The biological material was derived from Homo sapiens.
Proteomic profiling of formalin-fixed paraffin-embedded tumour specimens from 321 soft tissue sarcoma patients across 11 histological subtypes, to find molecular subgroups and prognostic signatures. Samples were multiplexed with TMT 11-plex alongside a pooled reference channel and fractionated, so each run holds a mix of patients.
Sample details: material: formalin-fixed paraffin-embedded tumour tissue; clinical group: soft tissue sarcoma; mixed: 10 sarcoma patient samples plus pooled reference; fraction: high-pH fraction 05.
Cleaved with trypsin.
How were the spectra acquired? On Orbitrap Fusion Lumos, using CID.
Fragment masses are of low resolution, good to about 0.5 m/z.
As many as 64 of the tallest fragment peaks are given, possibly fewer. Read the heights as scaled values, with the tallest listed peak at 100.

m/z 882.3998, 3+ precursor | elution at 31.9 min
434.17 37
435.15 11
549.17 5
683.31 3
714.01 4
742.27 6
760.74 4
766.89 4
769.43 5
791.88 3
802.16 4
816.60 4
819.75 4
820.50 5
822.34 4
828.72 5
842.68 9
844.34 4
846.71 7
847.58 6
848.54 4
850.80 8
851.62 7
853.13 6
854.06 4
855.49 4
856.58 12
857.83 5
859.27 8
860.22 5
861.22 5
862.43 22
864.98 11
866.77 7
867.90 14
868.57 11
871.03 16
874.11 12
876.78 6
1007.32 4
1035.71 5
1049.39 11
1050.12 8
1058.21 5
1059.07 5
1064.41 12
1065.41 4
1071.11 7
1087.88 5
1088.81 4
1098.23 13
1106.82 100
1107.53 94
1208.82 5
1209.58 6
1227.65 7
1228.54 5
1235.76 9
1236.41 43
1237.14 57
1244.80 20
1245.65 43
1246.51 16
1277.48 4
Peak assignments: nothing assigned
Candidates: unknown
Measured neutral mass: 2644.178 Da